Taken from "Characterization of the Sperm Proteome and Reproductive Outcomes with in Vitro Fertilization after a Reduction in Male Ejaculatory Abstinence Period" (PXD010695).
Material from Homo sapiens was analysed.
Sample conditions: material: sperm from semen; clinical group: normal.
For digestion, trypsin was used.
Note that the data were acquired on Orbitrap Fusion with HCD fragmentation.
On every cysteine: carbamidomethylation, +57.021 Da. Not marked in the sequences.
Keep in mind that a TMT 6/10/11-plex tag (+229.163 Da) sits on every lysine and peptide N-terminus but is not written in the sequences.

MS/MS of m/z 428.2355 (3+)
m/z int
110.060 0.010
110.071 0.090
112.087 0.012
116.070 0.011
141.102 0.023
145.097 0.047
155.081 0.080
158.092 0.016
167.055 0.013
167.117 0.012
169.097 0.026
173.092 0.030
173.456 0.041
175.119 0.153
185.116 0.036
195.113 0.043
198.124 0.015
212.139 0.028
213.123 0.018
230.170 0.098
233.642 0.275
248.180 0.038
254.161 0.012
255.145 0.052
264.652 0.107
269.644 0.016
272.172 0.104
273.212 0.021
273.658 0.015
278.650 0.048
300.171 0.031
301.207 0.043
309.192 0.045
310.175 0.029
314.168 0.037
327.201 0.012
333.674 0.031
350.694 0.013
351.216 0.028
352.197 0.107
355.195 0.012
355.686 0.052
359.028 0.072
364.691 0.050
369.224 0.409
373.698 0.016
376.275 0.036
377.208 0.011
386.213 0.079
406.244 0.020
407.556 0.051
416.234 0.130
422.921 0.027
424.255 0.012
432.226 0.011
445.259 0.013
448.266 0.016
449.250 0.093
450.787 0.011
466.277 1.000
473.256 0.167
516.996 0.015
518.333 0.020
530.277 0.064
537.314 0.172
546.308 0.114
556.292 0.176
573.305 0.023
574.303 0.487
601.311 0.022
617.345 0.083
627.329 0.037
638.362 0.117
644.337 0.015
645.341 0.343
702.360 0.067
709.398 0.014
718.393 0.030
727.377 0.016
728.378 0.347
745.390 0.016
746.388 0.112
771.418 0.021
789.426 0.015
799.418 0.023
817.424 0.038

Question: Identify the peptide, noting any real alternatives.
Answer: ADGTATAPPPR
Confidence in the match: secure
Lower-ranked matches: none in contention

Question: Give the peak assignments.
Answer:
immonium R-NH3 112.087
int(AP-CO) 141.102
int(TA-CO) 145.097
int(TA-H2O) 155.081
y1-NH3 158.092
int(PP-CO) 167.117
int(AP) 169.097
int(TA) 173.092
y1 175.119
y3++ 185.116
int(PP) 195.113
tag ion 230.170
y4++ 233.642
y2-H2O 254.161
y2-NH3 255.145
y2 272.172
a1 273.212
b1 301.207
y3-H2O 351.216
y3-NH3 352.197
y3 369.224
b2 416.234
a3 445.259
y4-H2O 448.266
y4-NH3 449.250
y4 466.277
b3 473.256
y5 537.314
a4 546.308
b4-H2O 556.292
b4 574.303
a5 617.345
b5-H2O 627.329
y6 638.362
b5 645.341
y7 709.398
a6 718.393
b6-H2O 728.378
b6 746.388
a7 789.426
b7-H2O 799.418
b7 817.424

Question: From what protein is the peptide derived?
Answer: E3 ubiquitin-protein ligase HUWE1 (HUWE1, Q7Z6Z7), residues 707 to 717.